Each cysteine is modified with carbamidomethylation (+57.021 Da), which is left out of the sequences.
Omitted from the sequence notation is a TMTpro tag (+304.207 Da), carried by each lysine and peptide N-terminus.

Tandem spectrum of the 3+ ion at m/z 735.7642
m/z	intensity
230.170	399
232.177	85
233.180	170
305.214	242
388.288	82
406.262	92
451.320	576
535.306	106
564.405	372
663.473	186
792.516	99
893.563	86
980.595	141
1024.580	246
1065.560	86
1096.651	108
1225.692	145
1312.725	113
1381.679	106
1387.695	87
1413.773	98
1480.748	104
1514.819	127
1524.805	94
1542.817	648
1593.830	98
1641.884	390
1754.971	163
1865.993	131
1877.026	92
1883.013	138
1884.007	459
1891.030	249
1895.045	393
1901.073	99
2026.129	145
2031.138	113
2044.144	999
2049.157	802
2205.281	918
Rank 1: TEKEESTEVLK
How sure: almost certain
Precursor error: -0.6 ppm
Explained intensity: 48%
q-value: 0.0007
Taxon: Homo sapiens
Order not fixed by the main ion series: K3-E4
Assigned peaks: 305.214 -> cleaved tag, 406.262 -> b1, 451.320 -> y1, 535.306 -> b2, 564.405 -> y2, 663.473 -> y3, 792.516 -> y4, 893.563 -> y5, 980.595 -> y6, 1096.651 -> b4, 1225.692 -> b5, 1312.725 -> b6, 1413.773 -> b7, 1514.819 -> a8, 1524.805 -> b8-H2O, 1542.817 -> b8, 1641.884 -> b9, 1754.971 -> b10, 2205.281 -> precursor

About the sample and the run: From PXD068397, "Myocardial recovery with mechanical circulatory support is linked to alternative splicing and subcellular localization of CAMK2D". The analysed material came from Homo sapiens. Digest: trypsin. What were the spectra measured on? Q Exactive HF-X. The peak lists were processed by MaxQuant, which moves fragments of known charge to their 1+ m/z.